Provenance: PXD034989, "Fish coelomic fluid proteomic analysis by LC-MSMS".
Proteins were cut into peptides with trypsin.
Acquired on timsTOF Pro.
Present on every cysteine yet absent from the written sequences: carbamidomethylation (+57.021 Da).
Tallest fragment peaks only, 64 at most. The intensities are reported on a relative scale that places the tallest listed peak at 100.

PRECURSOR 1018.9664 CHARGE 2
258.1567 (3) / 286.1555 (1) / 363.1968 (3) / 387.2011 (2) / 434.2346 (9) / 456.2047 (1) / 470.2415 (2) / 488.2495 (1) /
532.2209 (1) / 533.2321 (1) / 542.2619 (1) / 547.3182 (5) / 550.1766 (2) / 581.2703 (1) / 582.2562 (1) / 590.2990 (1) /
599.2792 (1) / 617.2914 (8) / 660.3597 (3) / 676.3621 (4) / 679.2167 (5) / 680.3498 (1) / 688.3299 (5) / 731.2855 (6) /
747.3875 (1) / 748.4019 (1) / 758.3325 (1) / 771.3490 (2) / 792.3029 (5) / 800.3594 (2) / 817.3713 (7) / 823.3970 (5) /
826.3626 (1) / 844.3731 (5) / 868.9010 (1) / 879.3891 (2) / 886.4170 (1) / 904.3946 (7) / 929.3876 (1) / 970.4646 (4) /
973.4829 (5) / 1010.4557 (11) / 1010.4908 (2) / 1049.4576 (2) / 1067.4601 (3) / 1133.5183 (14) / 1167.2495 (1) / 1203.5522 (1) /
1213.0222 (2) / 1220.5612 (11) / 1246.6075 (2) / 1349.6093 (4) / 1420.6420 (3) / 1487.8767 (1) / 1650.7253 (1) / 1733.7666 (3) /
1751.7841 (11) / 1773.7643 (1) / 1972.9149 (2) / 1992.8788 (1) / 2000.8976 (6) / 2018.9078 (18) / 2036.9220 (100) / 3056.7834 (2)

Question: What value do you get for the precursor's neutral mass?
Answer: That works out to 2035.918 Da: (m/z − 1.00728) × 2.

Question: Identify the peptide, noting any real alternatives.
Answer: WVTTEAESYFM[Oxidation]EIATSR
Posterior probability: 0.99

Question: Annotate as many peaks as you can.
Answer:
p	2036.9220
y9	1133.5183
y10	1220.5612
y15	1751.7841
p-NH3++	1010.4557
y4	434.2346
b5	617.2914
b7	817.3713
b8	904.3946
b6	688.3299
y5	547.3182
y7	823.3970
y11	1349.6093
y8	970.4646
y6	676.3621
y12	1420.6420
y15-H2O	1733.7666
y3	363.1968
a2	258.1567
b9	1067.4601
b3	387.2011
b9-H2O	1049.4576
b4-H2O	470.2415
b4	488.2495
b5-H2O	599.2792
b2	286.1555
y14	1650.7253

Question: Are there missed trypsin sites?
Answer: Zero missed sites.

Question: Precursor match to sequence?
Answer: The error is -0.7 ppm, given a calculated m/z of 1018.9671.

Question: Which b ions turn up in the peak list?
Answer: b2, b3, b4, b5, b6, b7, b8 and b9.